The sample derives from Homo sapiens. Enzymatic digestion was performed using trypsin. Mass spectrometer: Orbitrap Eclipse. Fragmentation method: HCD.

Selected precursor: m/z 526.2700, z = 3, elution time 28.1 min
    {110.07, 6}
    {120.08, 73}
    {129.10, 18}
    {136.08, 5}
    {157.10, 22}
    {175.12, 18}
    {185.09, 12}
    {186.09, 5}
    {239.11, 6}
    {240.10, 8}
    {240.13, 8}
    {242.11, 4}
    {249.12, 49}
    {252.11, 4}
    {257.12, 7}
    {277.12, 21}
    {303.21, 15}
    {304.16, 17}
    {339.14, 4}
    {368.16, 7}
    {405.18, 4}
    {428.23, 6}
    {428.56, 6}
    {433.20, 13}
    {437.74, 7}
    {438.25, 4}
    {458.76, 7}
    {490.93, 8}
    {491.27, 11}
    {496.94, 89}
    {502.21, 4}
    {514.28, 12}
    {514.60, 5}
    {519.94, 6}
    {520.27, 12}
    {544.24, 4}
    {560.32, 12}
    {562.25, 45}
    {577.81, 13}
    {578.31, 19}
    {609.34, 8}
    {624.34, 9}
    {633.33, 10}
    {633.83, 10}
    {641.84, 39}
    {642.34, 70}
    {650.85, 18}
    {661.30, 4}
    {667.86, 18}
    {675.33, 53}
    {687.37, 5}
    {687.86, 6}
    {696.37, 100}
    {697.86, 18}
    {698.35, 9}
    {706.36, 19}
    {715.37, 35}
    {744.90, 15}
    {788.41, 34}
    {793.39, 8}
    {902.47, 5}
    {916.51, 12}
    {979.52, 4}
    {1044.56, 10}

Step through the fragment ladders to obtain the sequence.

Given a precursor m/z of 526.2700 and a charge of 3+, the neutral mass equals 1575.788 Da.

y-ion series, C-terminus onward, starting at 19.018 (water plus a proton):
y1 175.12: +156.10 = R
y2 304.16: +129.04 = E
y3 433.20: +129.04 = E
y4 562.25: +129.05 = E
y5 675.33: +113.08 = L/I
y6 788.41: +113.08 = L/I
y7 916.51: +128.10 = K
y8 1044.56: +128.05 = Q
Subtract the last y ion from the whole peptide (MH+): 532.24 = an unread stretch

b series, read from the N-terminus, beginning at a proton (1.007):
b2 277.12: +276.11 = a gap that could be E + F
b3 405.18: +128.06 = Q
b5 661.30: +256.12 = perhaps Q + Q
b7 902.47: +241.17 = a gap that could be K + L/I

The complement of y 1044.56 lies 128.06 from b 405.18: Q

The steps fix [gap 276.11]QQQKLLEEER, where a mass stands for residues that they leave open. L stands for leucine or isoleucine, which have the same mass.

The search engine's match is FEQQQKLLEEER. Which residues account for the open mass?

276.11: FE, 276.111 by calculation
Calculated mass 1575.789 Da; observed 1575.788 Da.

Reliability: 99%
Peak labels: y1 at 175.12, y2 at 304.16, y3 at 433.20, y4 at 562.25, y5 at 675.33, y6 at 788.41, y7 at 916.51, y7(2+) at 458.76, y8 at 1044.56, y10(2+) at 650.85, y11(2+) at 715.37, b2 at 277.12, b3 at 405.18, b5 at 661.30, b7 at 902.47, y4-H2O at 544.24, y8-NH3(2+) at 514.28, y9-H2O(2+) at 577.81, y9-NH3(2+) at 578.31, y10-H2O(2+) at 641.84, y10-NH3(2+) at 642.34, y11-H2O(2+) at 706.36, a2 at 249.12, int(QQ) at 257.12, Imm-F at 120.08